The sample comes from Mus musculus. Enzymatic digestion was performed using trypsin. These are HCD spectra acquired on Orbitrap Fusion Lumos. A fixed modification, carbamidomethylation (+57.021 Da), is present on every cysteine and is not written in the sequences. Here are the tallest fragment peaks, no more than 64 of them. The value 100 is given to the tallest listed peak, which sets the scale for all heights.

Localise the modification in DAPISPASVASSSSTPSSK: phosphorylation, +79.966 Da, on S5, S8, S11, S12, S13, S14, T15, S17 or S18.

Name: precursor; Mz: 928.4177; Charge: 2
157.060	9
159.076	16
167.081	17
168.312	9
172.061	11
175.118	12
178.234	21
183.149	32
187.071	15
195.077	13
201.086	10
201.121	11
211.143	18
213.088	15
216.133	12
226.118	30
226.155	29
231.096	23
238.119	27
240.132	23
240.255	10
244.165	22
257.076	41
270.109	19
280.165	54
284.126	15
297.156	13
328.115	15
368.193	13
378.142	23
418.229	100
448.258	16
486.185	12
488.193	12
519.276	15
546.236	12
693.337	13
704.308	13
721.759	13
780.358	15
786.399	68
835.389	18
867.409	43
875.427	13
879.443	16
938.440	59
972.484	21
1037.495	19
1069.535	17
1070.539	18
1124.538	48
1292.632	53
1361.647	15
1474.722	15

Take y12 at 1124.538 and y14 at 1292.632: this evidence fits S5 and not S8. The ions y10 at 938.440, y12 at 1124.538 and y14 at 1292.632 fit S5 and not S11. The signal assigned to y10 at 938.440, y12 at 1124.538 and y14 at 1292.632 is compatible with S5 and not with S12. S5 bears the modification, and the peptide is DAPIS[+79.9663]PASVASSSSTPSSK.

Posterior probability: 99%
Interpreted peaks:
418.229 → y4
786.399 → y17-H3PO4++
938.440 → y10
1292.632 → y14
1124.538 → y12
867.409 → y9
183.149 → int(PI-CO)
378.142 → int(PIS[+79.9663])
1037.495 → y11
835.389 → y17++
211.143 → int(PI)
879.443 → precursor-H3PO4++
159.076 → a2
1474.722 → y16-H3PO4
187.071 → b2
780.358 → y8
1361.647 → y15-H3PO4
284.126 → b3
519.276 → y5
693.337 → y7
216.133 → y2-H2O